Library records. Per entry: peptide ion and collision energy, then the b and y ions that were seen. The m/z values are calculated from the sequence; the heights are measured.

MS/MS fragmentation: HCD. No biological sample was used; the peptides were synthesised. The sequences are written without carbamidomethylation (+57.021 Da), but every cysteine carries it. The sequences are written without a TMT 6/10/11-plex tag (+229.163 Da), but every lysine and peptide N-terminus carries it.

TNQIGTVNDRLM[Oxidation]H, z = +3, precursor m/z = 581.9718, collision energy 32
156.077 61 y1
286.652 3 y4^2
303.112 2 y2
331.218 5 b1
401.187 3 y6^2
445.261 20 b2
450.721 3 y7^2
501.245 3 y8^2
529.756 5 y9^2
572.297 5 y4
573.319 100 b3
664.860 8 b10^2
686.403 15 b4
721.402 10 b11^2
743.425 16 b5
794.919 16 b12^2
801.367 21 y6
844.473 11 b6
900.436 7 y7
1001.483 5 y8
1058.505 16 y9
1172.611 2 b9

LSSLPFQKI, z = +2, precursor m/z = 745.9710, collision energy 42
343.254 61 b1
430.286 47 b2
489.360 28 y2
517.318 100 b3
617.418 20 y3
630.402 56 b4
680.424 5 b8^2
727.455 5 b5
764.487 9 y4
861.540 66 y5
874.524 9 b6
974.624 8 y6
1002.582 6 b7
1061.656 3 y7
1148.688 9 y8

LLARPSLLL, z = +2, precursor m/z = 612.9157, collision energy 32
132.102 5 y1
245.186 23 y2
342.242 30 b4^2
343.254 38 b1
390.768 2 b5^2
434.284 9 b6^2
456.338 15 b2
490.826 28 b7^2
527.375 7 b3
542.355 11 y5
547.368 100 b8^2
683.477 7 b4
698.456 2 y6
769.493 8 y7
882.577 19 y8
980.645 3 b7
1093.729 2 b8

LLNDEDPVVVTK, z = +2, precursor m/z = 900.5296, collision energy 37
343.254 63 b1
376.276 39 y1
456.338 30 b2
477.323 56 y2
570.381 16 b3
576.392 43 y3
675.460 26 y4
685.408 50 b4
774.529 4 y5
814.451 17 b5
871.581 76 y6
929.478 100 b6
986.608 6 y7
1026.531 6 b7
1115.651 7 y8
1125.599 18 b8
1224.667 13 b9
1230.678 3 y9
1323.736 6 b10
1344.721 4 y10
1424.783 2 b11
1457.805 4 y11

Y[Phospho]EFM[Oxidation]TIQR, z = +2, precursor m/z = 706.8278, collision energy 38
175.119 100 y1
303.178 28 y2
416.262 36 y3
473.200 25 b1
517.309 21 y4
602.242 31 b2
664.345 1 y5
749.311 29 b3
811.413 2 y6
896.346 5 b4
940.456 2 y7
997.394 3 b5
1238.537 3 b7

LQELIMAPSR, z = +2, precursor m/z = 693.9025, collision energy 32
175.119 56 y1
262.151 2 y2
343.254 80 b1
359.204 33 y3
430.241 24 y4
471.313 36 b2
561.281 29 y5
600.355 66 b3
674.365 28 y6
713.440 86 b4
787.449 54 y7
826.524 93 b5
916.492 39 y8
957.564 67 b6
1028.601 83 b7
1044.551 100 y9
1212.686 19 b9

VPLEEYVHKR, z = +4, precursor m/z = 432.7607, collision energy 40
175.119 14 y1
223.817 1 y3^3
266.692 2 y2^2
329.239 100 b1
335.222 8 y3^2
384.756 8 y4^2
426.291 6 b2
466.287 13 y5^2
530.809 11 y6^2
539.375 14 b3
595.330 9 y7^2
668.418 4 b4
669.436 3 y3
777.458 2 b9^2
797.461 1 b5

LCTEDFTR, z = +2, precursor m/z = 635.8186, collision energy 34
175.119 43 y1
276.167 4 y2
343.254 24 b1
423.235 100 y3
503.285 10 b2
538.262 16 y4
604.333 9 b3
667.305 3 y5
733.375 18 b4
768.352 5 y6
848.402 97 b5
928.383 21 y7
995.471 18 b6
1096.518 12 b7

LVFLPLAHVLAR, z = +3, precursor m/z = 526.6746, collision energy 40
175.119 20 y1
246.156 5 y2
298.187 25 y5^2
333.706 8 y6^2
343.254 21 b1
359.240 24 y3
390.248 3 y7^2
438.774 11 y8^2
442.323 63 b2
458.309 38 y4
589.391 100 b3
595.367 34 y5
666.405 42 y6
702.475 80 b4
779.489 16 y7
799.528 2 b5
876.541 29 y8
912.612 6 b6
983.649 6 b7

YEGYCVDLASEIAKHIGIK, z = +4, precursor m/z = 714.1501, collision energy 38
376.276 39 y1
385.266 3 y6^3
393.234 9 b1
398.766 5 y5^2
408.945 3 y7^3
489.360 13 y2
518.664 5 y10^3
522.276 12 b2
542.343 6 y11^3
546.381 100 y3
577.395 21 y6^2
579.298 40 b3
580.038 6 y12^3
612.913 39 y7^2
618.380 4 y13^3
659.465 33 y4
669.455 41 y8^2
732.378 3 b15^3
733.977 24 y9^2
742.361 92 b4
777.493 94 y10^2
796.524 22 y5
813.011 66 y11^2
869.553 21 y12^2
902.392 43 b5
927.067 26 y13^2
976.601 6 y14^2
1001.460 10 b6
1029.535 7 b14^2
1116.487 62 b7